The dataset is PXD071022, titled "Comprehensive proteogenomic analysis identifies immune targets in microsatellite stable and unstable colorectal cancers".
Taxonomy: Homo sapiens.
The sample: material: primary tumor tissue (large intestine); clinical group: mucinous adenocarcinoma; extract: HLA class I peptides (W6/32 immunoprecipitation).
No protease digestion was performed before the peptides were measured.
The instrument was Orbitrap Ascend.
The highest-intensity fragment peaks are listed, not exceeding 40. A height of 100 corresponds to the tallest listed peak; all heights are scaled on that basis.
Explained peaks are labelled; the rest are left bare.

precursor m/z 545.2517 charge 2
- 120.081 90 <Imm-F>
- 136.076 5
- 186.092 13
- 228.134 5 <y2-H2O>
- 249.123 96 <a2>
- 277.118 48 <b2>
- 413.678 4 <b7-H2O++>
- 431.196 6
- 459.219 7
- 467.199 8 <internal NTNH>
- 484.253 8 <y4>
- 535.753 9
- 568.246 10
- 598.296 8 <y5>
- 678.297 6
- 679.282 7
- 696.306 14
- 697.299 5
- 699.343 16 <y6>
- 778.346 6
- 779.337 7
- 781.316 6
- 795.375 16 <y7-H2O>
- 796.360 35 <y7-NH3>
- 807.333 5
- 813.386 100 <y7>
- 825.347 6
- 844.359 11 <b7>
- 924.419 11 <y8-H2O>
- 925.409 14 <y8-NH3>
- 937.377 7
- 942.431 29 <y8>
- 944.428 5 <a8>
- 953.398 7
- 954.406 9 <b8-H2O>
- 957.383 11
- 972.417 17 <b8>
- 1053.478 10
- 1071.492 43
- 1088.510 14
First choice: FENTNHTQV
Certainty: very high
Calculated monoisotopic mass: 1088.4887 Da
Backbone bonds with an ion: 7 of 8
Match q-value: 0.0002
From protein: Calponin-1 (CNN1, P51911)
Location: 112-120
Precursor neutral mass: 1088.489 Da